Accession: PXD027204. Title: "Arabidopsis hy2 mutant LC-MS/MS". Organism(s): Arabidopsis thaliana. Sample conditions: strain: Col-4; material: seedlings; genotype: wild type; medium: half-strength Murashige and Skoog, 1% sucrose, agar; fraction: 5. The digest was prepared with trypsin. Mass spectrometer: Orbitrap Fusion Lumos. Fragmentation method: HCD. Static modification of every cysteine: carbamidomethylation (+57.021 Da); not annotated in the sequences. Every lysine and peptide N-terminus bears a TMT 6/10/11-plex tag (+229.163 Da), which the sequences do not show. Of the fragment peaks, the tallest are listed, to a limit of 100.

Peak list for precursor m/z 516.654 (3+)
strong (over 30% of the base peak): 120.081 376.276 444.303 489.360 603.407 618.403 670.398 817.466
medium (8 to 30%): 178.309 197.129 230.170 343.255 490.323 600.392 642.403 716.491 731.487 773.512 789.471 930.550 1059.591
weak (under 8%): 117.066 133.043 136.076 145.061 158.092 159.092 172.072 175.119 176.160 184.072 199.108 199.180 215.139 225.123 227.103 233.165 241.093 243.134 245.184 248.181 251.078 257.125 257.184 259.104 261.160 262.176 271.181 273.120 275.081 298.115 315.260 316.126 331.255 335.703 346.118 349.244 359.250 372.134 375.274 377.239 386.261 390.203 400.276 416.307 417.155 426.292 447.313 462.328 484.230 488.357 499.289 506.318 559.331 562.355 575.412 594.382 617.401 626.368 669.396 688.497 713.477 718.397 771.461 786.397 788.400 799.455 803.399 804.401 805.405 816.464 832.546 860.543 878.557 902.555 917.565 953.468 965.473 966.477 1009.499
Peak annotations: y1 (376.276), y2 (489.360), y2^2 (245.184), y3 (618.403), y4 (731.487), y5 (878.557), b1 (343.255), b2 (444.303), b4 (670.398), b5 (817.466), b6 (930.550), b7 (1059.591), y1-NH3 (359.250), y3-H2O (600.392), y4-H2O (713.477), y5-H2O (860.543), b2-H2O (426.292), b5-H2O (799.455), a1 (315.260), a2 (416.307), a4 (642.403), a5 (789.471), a6 (902.555), internal TP (199.108), internal LE-CO (215.139), internal LE-H2O (225.123), internal PE (227.103), internal FL-CO (233.165), internal LE (243.134), internal FL (261.160), internal EFL (390.203), imm(F) (120.081), whole tag (230.170)
Candidate: LTPEFLELK
Certainty: confident, 99%
Close rivals: -
PTMs: only the fixed ones
Theoretical neutral mass: 1546.9376 Da
Intensity explained: 69%
Cleavages seen: 7 of 8
Measured neutral mass: 1546.940 Da
Residues the ladder does not order: P3-E4